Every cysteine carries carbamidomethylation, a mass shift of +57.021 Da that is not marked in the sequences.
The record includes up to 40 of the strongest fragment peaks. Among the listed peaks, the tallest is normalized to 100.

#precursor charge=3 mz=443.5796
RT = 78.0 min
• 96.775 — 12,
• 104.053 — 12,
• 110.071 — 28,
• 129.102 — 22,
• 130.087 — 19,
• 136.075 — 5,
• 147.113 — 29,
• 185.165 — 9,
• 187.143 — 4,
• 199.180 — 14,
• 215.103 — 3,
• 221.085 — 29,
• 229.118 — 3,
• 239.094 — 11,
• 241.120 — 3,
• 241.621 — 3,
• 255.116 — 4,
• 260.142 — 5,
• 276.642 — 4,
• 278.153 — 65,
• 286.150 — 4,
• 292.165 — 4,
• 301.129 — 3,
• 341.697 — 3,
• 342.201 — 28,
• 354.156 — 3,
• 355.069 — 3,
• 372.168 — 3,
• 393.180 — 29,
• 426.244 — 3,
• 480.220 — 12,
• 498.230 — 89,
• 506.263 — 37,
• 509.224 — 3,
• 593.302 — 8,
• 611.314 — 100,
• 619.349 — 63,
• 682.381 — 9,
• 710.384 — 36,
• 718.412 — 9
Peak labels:
b5: 611.31
b4: 498.23
y2: 278.15
y5: 619.35
y4: 506.26
b6: 710.38
y3: 393.18
y1: 147.11
internal LLD: 342.20
y1-H2O: 129.10
y1-NH3: 130.09
b4-H2O: 480.22
imm M: 104.05
y6: 718.41
b5-H2O: 593.30
y2-H2O: 260.14
b2: 286.15
internal DL: 229.12
Best match: ERPDLVLLDMK
Certainty: 99%
PTMs: none | Formula: C58H101N15O18S | Monoisotopic mass: 1327.7170 Da | Matched intensity: 77% | Organism: Bacillus subtilis | Order not fixed by the main ion series: E1-R2, P3-D4

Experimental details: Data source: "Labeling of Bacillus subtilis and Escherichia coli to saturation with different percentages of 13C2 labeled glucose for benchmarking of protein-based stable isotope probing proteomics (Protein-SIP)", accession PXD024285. Species listed for the study: Escherichia coli and Bacillus subtilis subsp. subtilis 6051-HGW. The sample: strain: ATCC 6051; material: cells; medium: Bacillus minimal medium with glucose; treatment: glucose-2-13C labeling; dose: 0% 13C2 glucose (natural abundance). The protein sample was treated with trypsin for digestion. Spectra were acquired by HCD fragmentation; the instrument was Q Exactive Plus.